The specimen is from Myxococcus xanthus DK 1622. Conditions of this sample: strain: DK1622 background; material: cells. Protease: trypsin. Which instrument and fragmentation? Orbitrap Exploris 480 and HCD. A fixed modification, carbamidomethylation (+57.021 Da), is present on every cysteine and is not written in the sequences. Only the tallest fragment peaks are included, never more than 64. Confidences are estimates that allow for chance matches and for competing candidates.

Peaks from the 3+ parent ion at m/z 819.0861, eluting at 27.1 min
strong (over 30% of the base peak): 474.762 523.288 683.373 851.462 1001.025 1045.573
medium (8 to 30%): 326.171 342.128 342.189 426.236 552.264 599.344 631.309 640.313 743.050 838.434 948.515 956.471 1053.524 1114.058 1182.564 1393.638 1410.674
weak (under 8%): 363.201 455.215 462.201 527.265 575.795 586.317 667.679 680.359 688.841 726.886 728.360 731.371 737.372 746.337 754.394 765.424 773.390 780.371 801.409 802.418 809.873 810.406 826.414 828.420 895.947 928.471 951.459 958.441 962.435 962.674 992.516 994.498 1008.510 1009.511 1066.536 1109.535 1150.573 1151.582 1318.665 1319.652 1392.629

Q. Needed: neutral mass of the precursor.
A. 2454.236 Da, calculated as (m/z − 1.00728) × 3.

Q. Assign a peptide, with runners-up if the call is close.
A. LDPEPLDPKEFEPPPAPPAAEAK (confidence 99%)

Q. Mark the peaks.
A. b3 326.171, internal DPE 342.128, y7²⁺ 342.189, internal PPPA 363.201, y9²⁺ 426.236, b4 455.215, y10²⁺ 474.762, y11²⁺ 523.288, b5 552.264, y6 586.317, internal PKEFE 631.309, internal PLDPKE 680.359, y7 683.373, internal PKEFEP 728.360, y8-NH3 737.372, y21³⁺ 743.050, b7 780.371, y16²⁺ 838.434, y9 851.462, y17²⁺ 895.947, y10 948.515, y19-NH3²⁺ 992.516, y19²⁺ 1001.025, y11 1045.573, y21²⁺ 1114.058, b12-NH3 1393.638, b12 1410.674